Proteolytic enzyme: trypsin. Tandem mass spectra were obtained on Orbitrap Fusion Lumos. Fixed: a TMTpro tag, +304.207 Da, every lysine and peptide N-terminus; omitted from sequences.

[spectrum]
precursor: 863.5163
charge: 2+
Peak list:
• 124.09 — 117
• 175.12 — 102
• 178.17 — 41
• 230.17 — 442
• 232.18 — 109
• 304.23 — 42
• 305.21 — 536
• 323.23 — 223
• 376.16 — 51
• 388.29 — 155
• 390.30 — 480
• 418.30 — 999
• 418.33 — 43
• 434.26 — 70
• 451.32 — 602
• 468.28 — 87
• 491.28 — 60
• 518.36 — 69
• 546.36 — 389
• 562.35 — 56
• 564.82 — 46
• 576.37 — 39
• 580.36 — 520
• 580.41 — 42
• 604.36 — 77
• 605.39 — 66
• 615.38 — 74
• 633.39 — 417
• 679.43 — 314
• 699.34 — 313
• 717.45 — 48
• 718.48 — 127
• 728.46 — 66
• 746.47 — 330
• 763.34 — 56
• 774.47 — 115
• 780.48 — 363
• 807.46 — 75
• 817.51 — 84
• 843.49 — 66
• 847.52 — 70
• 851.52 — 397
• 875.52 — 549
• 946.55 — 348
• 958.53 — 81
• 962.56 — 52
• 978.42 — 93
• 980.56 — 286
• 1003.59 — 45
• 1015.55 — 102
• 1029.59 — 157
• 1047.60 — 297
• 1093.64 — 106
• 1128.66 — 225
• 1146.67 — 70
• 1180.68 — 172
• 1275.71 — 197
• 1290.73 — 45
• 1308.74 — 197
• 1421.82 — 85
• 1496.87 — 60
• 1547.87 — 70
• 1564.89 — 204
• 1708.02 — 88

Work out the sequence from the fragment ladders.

At charge 2+, a precursor m/z of 863.5163 gives a neutral mass of 1725.018 Da.

y ions in order from the C-terminus, measured from water plus a proton (19.018):
y1 451.32: +432.30 = K(+304.21)
y2 580.36: +129.04 = E
y3 679.43: +99.07 = V
y4 780.48: +101.05 = T
y5 851.52: +71.04 = A
y6 980.56: +129.04 = E
y7 1093.64: +113.08 = L/I
y8 1180.68: +87.04 = S
y9 1308.74: +128.06 = Q
Intact peptide (MH+) less the final y ion: 417.29 = L/I with the terminal +304.21

Reading from the N-terminal end, the b series starts at a proton (1.007):
b1 418.30: +417.29 = L/I with the terminal +304.21
b2 546.36: +128.06 = Q
b3 633.39: +87.03 = S
b4 746.47: +113.08 = L/I
b5 875.52: +129.05 = E
b6 946.55: +71.03 = A
b7 1047.60: +101.05 = T
b8 1146.67: +99.07 = V
b9 1275.71: +129.04 = E
Interval from the last b ion to the full peptide (MH+ less H2O): 432.30 = K(+304.21)

The spectrum matches IQSLEATVEK, whose calculated mass is 1725.017 Da. These steps cannot tell L from I.

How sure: 0.99
Annotation: 305.21 (cleaved tag); 390.30 (a1); 418.30 (b1); 451.32 (y1); 518.36 (a2); 546.36 (b2); 562.35 (y2-H2O); 580.36 (y2); 605.39 (a3); 615.38 (b3-H2O); 633.39 (b3); 679.43 (y3); 718.48 (a4); 728.46 (b4-H2O); 746.47 (b4); 780.48 (y4); 847.52 (a5); 851.52 (y5); 875.52 (b5); 946.55 (b6); 962.56 (y6-H2O); 980.56 (y6); 1029.59 (b7-H2O); 1047.60 (b7); 1093.64 (y7); 1128.66 (b8-H2O); 1146.67 (b8); 1180.68 (y8); 1275.71 (b9); 1290.73 (y9-H2O); 1308.74 (y9)